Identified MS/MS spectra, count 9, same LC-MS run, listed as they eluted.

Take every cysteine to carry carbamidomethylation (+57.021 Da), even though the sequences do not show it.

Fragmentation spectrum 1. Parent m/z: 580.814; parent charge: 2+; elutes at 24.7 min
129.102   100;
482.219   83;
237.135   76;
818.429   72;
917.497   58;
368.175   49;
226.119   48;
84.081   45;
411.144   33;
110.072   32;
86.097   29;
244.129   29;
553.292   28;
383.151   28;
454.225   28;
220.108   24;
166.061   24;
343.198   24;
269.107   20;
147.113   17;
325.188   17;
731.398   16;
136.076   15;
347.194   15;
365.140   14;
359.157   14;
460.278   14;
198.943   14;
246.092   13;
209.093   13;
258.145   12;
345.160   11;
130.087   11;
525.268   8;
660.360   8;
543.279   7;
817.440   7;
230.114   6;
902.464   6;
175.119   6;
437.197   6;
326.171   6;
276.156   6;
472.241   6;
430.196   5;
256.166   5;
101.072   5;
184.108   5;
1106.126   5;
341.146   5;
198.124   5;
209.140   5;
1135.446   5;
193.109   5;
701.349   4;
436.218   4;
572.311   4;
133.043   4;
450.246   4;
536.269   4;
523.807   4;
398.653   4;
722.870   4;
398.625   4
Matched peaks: 147.113 y1 +K | 276.156 y2 +Q(deam) | 347.194 y3 +A | 460.278 y4 +I | 660.360 y6 +AE | 731.398 y7 +A | 818.429 y8 +S | 917.497 y9 +V | 244.129 b2 +DK | 343.198 b3 +V | 572.311 b6 +SAA | 701.349 b7 +E | 129.102 y1-H2O | 130.087 y1-NH3 | 258.145 y2-H2O | 450.246 y9-H2O^2 | 226.119 b2-H2O | 325.188 b3-H2O | 326.171 b3-NH3 | 230.114 internal-SAA | 359.157 internal-SAAE | 84.081 imm. K-NH3 | 86.097 imm. L/I
Proposed peptides: {"DKVSAAEIAQ(deam)K": "99%"}
Modified residues: deamidation on Q10; Formula: C49H85N13O19; Calculated mass: 1159.6085 Da; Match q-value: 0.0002; Measured neutral mass: 1159.613 Da; Order taken from the database: D1-K2

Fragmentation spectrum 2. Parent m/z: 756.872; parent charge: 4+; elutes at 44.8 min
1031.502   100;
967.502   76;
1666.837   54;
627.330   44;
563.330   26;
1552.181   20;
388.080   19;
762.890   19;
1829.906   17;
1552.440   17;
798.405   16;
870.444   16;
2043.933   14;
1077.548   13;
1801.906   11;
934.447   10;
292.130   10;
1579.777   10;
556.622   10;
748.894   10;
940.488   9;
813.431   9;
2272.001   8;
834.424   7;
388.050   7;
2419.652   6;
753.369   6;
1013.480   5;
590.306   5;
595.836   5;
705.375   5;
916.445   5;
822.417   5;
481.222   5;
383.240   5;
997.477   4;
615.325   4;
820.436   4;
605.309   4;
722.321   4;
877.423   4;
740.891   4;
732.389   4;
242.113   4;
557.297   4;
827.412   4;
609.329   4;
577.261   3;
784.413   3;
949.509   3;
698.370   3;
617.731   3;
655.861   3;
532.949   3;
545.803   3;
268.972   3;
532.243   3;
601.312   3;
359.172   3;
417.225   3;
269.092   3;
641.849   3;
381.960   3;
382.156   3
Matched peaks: 383.240 y3 +HVK | 627.330 y5 +PM(ox) | 877.423 y7 +SY | 934.447 y8 +G | 1031.502 y9 +P | 577.261 b5 | 827.412 b7 +IH | 940.488 b8 +L | 1077.548 b9 +H | 762.890 b13^2 | 798.405 b14^2 +A | 1666.837 b15 +A | 1829.906 b16 +Y | 563.330 y5-CH4SO | 870.444 y8-CH4SO | 916.445 y8-H2O | 967.502 y9-CH4SO | 1013.480 y9-H2O | 1801.906 a16 | 242.113 internal-PGS | 292.130 internal-YQ | 382.156 internal-PM(ox)H | 481.222 internal-PM(ox)HV | 590.306 internal-PVNHAA
Proposed peptides: {"GEYQVIHLHPVNHAAYYPGSYPM(ox)HVK selected as M+1": "99%"}
Modified residues: oxidation on M23; Formula: C140H199N37O37S; Calculated mass: 3022.4548 Da; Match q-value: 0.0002; Source protein: Pyridine nucleotide-disulfide oxidoreductase (FUT82_17000, A0A0B7GSM5); Measured neutral mass: 3023.459 Da (M+1 peak); Order taken from the database: G1-V5, I6-H7, P10-H13, S20-Y21, P22-M23, H24-K26

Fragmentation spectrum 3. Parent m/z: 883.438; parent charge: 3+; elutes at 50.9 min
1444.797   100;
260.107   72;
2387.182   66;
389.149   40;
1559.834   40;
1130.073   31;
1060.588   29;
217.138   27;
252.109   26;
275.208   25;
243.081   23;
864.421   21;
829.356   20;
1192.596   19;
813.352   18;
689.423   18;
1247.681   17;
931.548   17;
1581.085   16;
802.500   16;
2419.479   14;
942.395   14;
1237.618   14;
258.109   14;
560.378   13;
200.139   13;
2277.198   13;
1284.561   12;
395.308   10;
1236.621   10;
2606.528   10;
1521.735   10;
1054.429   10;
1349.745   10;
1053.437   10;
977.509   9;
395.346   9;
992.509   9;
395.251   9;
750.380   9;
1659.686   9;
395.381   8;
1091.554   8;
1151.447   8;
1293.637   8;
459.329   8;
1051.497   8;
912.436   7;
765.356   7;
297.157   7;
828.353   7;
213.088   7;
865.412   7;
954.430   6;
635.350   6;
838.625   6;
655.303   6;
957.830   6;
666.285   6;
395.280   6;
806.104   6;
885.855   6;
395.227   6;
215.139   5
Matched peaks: 275.208 y2 +KK | 459.329 y4 +AI | 560.378 y5 +T | 689.423 y6 +E | 802.500 y7 +L | 931.548 y8 +E | 1060.588 y9 +E | 1444.797 y13 | 260.107 b2 +MQ | 389.149 b3 +E | 243.081 b2-NH3
Proposed peptides: {"MQEFEEGVHNPTSVEELETAIKK selected as M+3": "85%"}
Modified residues: none; Formula: C114H181N29O41S; Calculated mass: 2644.2690 Da; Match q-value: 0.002; Source protein: Tetratricopeptide repeat protein (FUT82_06530, A0A0B7GV15); Measured neutral mass: 2647.292 Da (M+3 peak); Order taken from the database: M1-Q2, F4-N10, P11-V14, A20-I21

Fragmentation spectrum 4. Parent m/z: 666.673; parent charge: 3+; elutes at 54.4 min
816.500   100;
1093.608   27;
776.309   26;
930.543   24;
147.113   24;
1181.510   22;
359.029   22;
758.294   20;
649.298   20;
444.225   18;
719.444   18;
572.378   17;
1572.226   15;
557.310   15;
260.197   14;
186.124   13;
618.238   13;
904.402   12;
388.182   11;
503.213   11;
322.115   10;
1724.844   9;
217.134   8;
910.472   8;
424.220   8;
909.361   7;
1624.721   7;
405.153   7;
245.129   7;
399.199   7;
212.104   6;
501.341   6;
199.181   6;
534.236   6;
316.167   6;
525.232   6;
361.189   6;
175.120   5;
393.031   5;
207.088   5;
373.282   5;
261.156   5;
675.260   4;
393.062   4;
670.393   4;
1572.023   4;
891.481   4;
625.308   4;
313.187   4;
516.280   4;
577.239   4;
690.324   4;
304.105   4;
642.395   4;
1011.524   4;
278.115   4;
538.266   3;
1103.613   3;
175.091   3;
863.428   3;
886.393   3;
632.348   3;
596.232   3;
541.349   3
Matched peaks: 147.113 y1 +K | 260.197 y2 +L | 373.282 y3 +L | 501.341 y4 +Q | 572.378 y5 +A | 719.444 y6 +F | 816.500 y7 +P | 930.543 y8 +N | 1093.608 y9 +Y | 1724.844 y15 | 388.182 b4 | 503.213 b5 +D | 618.238 b6 +D | 675.260 b7 +G | 776.309 b8 +T | 904.402 b9 +K | 534.236 b10^2 +Y | 1181.510 b11 +N | 1624.721 b15 | 758.294 b8-H2O | 886.393 b9-H2O | 525.232 b10-H2O^2 | 186.124 internal-GK | 212.104 internal-NP | 217.134 internal-PF-CO | 245.129 internal-PF | 278.115 internal-YN | 313.187 internal-AQL | 316.167 internal-PFA | 444.225 internal-PFAQ | 557.310 internal-PFAQL | 670.393 internal-PFAQLL
Proposed peptides: {"SGKDDDGTKYNPFAQLLK selected as M+1": "99%"}
Modified residues: none; Formula: C88H137N23O30; Calculated mass: 1995.9902 Da; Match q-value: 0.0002; Source protein: RNA-binding transcriptional accessory protein (FUT82_00330, A0A0B7GXM5); Measured neutral mass: 1996.997 Da (M+1 peak); Order taken from the database: S1-K3

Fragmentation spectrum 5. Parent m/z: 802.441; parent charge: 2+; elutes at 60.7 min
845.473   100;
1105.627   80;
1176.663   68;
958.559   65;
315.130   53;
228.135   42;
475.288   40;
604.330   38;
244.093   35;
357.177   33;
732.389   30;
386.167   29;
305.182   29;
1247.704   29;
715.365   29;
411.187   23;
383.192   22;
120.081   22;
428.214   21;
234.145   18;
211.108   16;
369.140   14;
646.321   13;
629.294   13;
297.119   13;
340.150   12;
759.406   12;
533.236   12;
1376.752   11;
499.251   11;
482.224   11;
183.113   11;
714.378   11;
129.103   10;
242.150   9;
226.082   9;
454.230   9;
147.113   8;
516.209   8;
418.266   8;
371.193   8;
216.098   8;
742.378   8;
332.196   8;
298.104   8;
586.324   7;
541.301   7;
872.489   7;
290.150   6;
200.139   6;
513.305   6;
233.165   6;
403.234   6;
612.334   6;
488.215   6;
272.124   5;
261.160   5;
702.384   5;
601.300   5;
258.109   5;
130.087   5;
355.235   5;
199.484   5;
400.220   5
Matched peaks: 147.113 y1 +K | 234.145 y2 +S | 305.182 y3 +A | 418.266 y4 +I | 475.288 y5 +G | 604.330 y6 +E | 732.389 y7 +Q | 845.473 y8 +L | 958.559 y9 +I | 1105.627 y10 +F | 1176.663 y11 +A | 1247.704 y12 +A | 1376.752 y13 +E | 228.135 b2 +IN | 357.177 b3 +E | 428.214 b4 +A | 499.251 b5 +A | 646.321 b6 +F | 759.406 b7 +I | 872.489 b8 +L | 129.103 y1-H2O | 130.087 y1-NH3 | 586.324 y6-H2O | 714.378 y7-H2O | 715.365 y7-NH3 | 211.108 b2-NH3 | 340.150 b3-NH3 | 411.187 b4-NH3 | 482.224 b5-NH3 | 629.294 b6-NH3 | 742.378 b7-NH3 | 200.139 a2 | 400.220 a4 | 216.098 internal-NE-CO | 226.082 internal-NE-H2O | 233.165 internal-FI-CO | 242.150 internal-LQ | 244.093 internal-NE | 258.109 internal-QE | 261.160 internal-FI | 272.124 internal-EAA | 290.150 internal-AAF | 297.119 internal-NEA-H2O | 315.130 internal-NEA | 332.196 internal-AFI | 355.235 internal-ILQ | 371.193 internal-LQE | 386.167 internal-NEAA | 403.234 internal-AAFI | 120.081 imm. F
Proposed peptides: {"INEAAFILQEGIASK": "99%"}
Modified residues: none; Formula: C72H118N18O23; Calculated mass: 1602.8617 Da; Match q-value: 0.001; Source protein: 3-hydroxybutyryl-CoA dehydrogenase (hbd, A0A0B7GU11); Measured neutral mass: 1602.867 Da; Order taken from the database: I1-N2

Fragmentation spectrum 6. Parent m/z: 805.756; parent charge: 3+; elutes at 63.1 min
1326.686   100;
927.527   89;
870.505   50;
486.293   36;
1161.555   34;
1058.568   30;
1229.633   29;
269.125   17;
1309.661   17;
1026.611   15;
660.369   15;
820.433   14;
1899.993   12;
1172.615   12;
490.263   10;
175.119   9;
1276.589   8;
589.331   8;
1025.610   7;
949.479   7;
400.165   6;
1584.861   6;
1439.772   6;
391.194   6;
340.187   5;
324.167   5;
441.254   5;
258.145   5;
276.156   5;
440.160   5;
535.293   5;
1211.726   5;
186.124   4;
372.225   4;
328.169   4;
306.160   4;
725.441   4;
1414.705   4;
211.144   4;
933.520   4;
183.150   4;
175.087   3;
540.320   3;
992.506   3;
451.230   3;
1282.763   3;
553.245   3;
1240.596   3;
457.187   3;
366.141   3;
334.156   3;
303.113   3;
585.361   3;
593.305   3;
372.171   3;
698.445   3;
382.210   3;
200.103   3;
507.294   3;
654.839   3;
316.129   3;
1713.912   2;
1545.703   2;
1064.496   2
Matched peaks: 276.156 y2 +EK | 486.293 y4 +PL | 585.361 y5 +V | 698.445 y6 +L | 1025.610 y9 +PMV | 200.103 b3 +AGA | 258.145 y2-H2O | 1026.611 y9 13C
Proposed peptides: {"AGANSIWECAAAGKPMVLVPLEK selected as M+3": "85%"}
Modified residues: only the fixed ones; Formula: C107H174N28O31S2; Calculated mass: 2411.2341 Da; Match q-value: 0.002; Source protein: UDP-N-acetylglucosamine--N-acetylmuramyl-(pentapeptide) pyrophosphoryl-undecaprenol N-acetylglucosamine transferase (murG, A0A0B7GZQ4); Measured neutral mass: 2414.246 Da (M+3 peak); Order taken from the database: A1-A3, N4-K14, P15-V17, P20-L21, E22-K23

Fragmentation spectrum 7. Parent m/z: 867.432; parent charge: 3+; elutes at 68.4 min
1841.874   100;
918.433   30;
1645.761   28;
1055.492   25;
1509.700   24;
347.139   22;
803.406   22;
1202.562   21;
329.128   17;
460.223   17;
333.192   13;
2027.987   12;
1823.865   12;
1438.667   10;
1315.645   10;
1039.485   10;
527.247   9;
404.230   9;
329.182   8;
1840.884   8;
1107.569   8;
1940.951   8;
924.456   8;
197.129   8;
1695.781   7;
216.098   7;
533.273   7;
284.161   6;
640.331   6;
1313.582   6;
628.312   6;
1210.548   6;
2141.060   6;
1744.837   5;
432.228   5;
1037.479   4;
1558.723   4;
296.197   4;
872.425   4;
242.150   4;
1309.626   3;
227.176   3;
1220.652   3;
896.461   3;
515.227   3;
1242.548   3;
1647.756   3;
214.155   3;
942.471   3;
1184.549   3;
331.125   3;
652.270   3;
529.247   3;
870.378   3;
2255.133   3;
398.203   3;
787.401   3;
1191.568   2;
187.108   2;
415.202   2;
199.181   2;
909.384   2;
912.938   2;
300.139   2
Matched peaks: 333.192 y2 +WK | 404.230 y3 +A | 533.273 y4 +E | 803.406 y7 +GNV | 918.433 y8 +N(deam) | 1055.492 y9 +H | 1202.562 y10 +F | 1315.645 y11 +L | 1558.723 y13 +NE | 1645.761 y14 +S | 1744.837 y15 +V | 1841.874 y16 +P | 1940.951 y17 +V | 2027.987 y18 +S | 2141.060 y19 +I | 347.139 b3 +MSQ | 460.223 b4 +L | 1037.479 y9-H2O | 1184.549 y10-H2O | 1823.865 y16-H2O | 912.938 y16-NH3^2 | 329.128 b3-H2O | 432.228 a4 | 187.108 internal-SV | 197.129 internal-VP | 199.181 internal-LI-CO | 214.155 internal-QL-CO | 216.098 internal-SQ | 227.176 internal-LI | 242.150 internal-QL | 284.161 internal-SVP | 296.197 internal-VPV | 329.182 internal-SQL | 331.125 internal-SNE | 398.203 internal-PVSN | 527.247 internal-PVSNE | 640.331 internal-PVSNEL
Proposed peptides: {"MSQLISVPVSNELFHN(deam)GNVEAWK": "99%"}
Modified residues: deamidation on N16; Formula: C116H178N30O36S; Calculated mass: 2599.2741 Da; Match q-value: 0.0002; Source protein: Uncharacterized protein (FUT82_10540, A0A0B7GX27); Measured neutral mass: 2599.274 Da; Order taken from the database: M1-Q3, N11-E12, G17-V19, W22-K23

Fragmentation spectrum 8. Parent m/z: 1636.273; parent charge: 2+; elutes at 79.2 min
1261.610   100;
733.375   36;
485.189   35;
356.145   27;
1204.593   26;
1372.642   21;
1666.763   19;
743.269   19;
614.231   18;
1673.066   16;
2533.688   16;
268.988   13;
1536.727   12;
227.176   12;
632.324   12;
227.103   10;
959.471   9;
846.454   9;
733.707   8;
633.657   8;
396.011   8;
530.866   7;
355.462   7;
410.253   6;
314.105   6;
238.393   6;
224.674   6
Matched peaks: 632.324 y6 | 733.375 y7 +T | 846.454 y8 +I | 1204.593 y11 +PCT | 1261.610 y12 +G | 1536.727 y14 +FQ | 227.176 b2 +LL | 1372.642 y13-NH3 | 227.103 internal-PE | 356.145 internal-PEE | 485.189 internal-PEEE | 614.231 internal-PEEEE | 743.269 internal-PEEEEE
Proposed peptides: {"LLLPEEEEEGAFTFEFQGPCTITGADLEK selected as M+1": "85%"}
Modified residues: only the fixed ones; Formula: C146H220N32O51S; Calculated mass: 3269.5326 Da; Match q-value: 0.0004; Source protein: DNA-directed RNA polymerase subunit alpha (rpoA, A0A0B7GX48); Measured neutral mass: 3270.531 Da (M+1 peak); Order taken from the database: L3-E15, F16-Q17, P19-T21, G24-K29

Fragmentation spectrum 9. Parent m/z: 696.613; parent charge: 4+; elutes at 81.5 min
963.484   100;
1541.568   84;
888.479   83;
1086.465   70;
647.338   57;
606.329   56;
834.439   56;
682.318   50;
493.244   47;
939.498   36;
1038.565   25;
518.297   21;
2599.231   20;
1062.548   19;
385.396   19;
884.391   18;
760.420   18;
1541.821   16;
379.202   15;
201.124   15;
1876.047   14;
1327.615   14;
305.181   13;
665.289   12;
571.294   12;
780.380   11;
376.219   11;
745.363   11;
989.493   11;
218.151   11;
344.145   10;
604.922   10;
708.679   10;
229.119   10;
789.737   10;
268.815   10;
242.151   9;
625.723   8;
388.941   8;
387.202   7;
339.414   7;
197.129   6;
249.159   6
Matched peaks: 379.202 y3 +TMK | 493.244 y4 +N | 606.329 y5 +I | 834.439 y7 +DI | 963.484 y8 +E | 1062.548 y9 +V | 682.318 b5 | 665.289 b5-NH3 | 745.363 b12-H2O^2 | 344.145 internal-VED
Proposed peptides: {"KFDYQPPLKECTLVVEDIINTMK selected as M+2": "90%"}
Modified residues: only the fixed ones; Formula: C125H201N29O38S2; Calculated mass: 2780.4129 Da; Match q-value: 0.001; Source protein: DNA-directed RNA polymerase subunit beta (rpoB, A0A0B7GX19); Measured neutral mass: 2782.423 Da (M+2 peak); Order taken from the database: K1-Q5, P6-V14, D17-I18, T21-K23

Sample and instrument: Conditions of this sample: organism: Treponema phagedenis; material: cell pellet. The peptides result from digestion with trypsin. Data acquired on Q Exactive.